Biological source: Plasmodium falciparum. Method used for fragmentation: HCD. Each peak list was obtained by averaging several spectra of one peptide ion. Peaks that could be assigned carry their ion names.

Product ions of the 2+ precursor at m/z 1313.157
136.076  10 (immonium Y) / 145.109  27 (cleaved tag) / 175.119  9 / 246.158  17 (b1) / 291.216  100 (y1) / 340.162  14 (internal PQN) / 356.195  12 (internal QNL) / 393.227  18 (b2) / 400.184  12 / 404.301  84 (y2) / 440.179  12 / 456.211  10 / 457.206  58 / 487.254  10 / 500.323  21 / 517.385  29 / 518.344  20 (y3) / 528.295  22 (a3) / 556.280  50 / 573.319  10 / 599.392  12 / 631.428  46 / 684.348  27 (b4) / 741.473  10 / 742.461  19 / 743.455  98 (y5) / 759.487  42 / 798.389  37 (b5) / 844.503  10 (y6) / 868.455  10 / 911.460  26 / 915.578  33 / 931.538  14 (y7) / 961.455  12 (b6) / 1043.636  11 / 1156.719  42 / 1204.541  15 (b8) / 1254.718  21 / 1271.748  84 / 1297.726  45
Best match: [iTRAQ4plex]-TFYQNYNEIETFSTPQNLK[iTRAQ4plex] [high]
Calculated mass: 2624.3002 Da
Matched intensity: 46%
Bond coverage: 12 of 18
Order taken from the database: Y3-Q4, N7-E8, I9-F12, P15-Q16